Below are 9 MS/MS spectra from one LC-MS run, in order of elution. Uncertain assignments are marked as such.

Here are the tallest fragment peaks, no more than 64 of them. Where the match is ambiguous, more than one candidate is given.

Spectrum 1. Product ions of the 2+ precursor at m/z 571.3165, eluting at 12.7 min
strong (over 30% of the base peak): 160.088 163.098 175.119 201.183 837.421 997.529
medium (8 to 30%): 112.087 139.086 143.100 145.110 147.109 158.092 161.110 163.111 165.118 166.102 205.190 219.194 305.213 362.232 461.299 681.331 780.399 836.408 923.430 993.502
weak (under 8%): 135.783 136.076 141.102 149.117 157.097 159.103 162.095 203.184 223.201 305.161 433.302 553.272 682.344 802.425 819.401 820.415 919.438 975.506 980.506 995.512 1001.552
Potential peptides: unassigned

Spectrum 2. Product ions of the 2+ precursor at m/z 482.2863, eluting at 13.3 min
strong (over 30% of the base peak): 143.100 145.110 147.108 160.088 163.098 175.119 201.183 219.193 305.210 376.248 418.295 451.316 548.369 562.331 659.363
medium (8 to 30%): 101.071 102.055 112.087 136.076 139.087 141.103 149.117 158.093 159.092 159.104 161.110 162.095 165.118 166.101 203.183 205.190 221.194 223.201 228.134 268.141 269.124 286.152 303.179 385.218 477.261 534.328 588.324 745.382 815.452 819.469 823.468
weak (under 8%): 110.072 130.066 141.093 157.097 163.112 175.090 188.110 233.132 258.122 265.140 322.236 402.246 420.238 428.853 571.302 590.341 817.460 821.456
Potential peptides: unassigned

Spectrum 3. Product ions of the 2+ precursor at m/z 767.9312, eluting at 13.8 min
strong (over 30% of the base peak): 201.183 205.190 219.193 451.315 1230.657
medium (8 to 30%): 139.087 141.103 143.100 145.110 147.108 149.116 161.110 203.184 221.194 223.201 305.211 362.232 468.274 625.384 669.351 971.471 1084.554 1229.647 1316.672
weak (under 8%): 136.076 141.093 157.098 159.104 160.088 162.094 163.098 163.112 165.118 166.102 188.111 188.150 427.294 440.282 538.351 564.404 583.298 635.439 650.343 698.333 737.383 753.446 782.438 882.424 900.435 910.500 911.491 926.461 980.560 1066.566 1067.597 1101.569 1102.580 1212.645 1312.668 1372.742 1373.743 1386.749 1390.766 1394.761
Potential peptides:
1. [iTRAQ8plex]-YSNIQSSK[iTRAQ8plex]: fairly confident
Source protein: Keratin 18b (A0A3Q1GQN8)
Fragment matches: imm(Y) 136.076; tag ion 305.211; a1 440.282; y1 451.315; b1 468.274; y2 538.351; y3 625.384; b3 669.351; y4 753.446; b4 782.438; b5 910.500; y6 980.560; b7-H2O 1066.566; y7 1067.597; b7 1084.554
Further peaks fit a co-eluting peptide: [iTRAQ8plex]-GSSNSYAIK[iTRAQ8plex] (2+, m/z 767.94): y2 564.404; y3 635.439; b4 650.343; b6 900.435; b7 971.471

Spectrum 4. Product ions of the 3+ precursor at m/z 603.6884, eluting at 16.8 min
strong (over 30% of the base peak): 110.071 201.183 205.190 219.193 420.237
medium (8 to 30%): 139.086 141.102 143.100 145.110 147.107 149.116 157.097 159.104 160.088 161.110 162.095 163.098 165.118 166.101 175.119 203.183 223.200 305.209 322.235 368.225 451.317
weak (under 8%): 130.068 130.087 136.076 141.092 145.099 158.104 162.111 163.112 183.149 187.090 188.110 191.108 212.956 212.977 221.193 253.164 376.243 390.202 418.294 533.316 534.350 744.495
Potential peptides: unknown

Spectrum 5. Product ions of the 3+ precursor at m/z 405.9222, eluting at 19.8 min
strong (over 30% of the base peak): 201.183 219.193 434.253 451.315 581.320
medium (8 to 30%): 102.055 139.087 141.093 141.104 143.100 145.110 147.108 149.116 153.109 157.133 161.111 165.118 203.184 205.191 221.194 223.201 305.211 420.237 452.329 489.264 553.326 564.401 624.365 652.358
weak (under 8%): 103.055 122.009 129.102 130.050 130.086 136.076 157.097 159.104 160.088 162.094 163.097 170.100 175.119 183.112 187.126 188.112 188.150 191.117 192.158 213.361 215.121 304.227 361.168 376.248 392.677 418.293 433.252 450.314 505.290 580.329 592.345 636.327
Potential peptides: none found

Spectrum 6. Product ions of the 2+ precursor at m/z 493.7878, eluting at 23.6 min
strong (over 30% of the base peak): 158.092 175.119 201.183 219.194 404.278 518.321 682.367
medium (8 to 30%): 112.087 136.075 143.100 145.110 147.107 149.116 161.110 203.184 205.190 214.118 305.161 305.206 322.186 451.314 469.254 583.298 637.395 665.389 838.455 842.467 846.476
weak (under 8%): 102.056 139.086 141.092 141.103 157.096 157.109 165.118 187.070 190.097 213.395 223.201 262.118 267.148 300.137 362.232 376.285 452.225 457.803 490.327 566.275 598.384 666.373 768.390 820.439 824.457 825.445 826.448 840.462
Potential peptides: none found

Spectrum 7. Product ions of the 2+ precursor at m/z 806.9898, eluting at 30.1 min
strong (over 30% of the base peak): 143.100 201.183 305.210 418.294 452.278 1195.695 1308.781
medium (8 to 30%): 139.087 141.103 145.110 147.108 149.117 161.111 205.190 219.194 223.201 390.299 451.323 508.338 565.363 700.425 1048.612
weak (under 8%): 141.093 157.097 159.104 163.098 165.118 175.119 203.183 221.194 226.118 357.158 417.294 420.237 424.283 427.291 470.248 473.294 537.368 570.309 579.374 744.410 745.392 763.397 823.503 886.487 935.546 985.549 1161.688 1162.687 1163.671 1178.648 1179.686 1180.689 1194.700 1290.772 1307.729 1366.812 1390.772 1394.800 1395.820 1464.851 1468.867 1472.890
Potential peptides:
1. [iTRAQ8plex]-FIPQMIAGK[iTRAQ8plex]: leaning
Fragment matches: tag ion 305.210; a1 424.283; y1 451.323; b1 452.278; y2 508.338; a2 537.368; b2 565.363; y3 579.374; y5 823.503; y7 1048.612; y8 1161.688; y8 iso1 1162.687

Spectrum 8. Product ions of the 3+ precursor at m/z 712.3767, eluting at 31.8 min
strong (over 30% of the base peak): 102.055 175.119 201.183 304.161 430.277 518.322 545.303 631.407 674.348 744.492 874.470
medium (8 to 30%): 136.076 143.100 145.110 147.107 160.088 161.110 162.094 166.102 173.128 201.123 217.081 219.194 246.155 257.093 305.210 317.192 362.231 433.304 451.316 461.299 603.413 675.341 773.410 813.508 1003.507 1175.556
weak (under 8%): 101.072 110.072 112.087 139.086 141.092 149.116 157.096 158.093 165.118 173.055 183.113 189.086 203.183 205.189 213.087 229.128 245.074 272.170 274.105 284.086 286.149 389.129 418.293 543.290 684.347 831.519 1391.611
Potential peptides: unidentified

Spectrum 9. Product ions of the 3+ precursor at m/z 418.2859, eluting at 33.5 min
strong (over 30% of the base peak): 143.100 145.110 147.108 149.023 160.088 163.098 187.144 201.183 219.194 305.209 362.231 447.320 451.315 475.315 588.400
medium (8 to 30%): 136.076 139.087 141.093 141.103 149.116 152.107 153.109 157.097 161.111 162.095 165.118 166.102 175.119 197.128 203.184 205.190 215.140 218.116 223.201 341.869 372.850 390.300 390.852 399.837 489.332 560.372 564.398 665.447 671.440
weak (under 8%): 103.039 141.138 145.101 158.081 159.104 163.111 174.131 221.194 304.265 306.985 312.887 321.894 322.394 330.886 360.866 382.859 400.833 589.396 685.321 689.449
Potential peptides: not identified

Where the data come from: Sample organism: Acanthochromis polyacanthus. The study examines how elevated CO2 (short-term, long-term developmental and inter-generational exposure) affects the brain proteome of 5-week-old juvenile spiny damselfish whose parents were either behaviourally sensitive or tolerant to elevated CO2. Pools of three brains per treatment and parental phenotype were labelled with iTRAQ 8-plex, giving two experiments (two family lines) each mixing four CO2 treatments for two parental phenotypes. Conditions of this sample: material: whole brain; time: juvenile, 5 weeks old; extract: protein, tryptic peptides, SCX fractionated; mixed channels: control and elevated CO2 (short-term, long-term, inter-generational) for sensitive and tolerant parental phenotypes. The peptides come from proteins digested with trypsin. The data come from Q Exactive HF.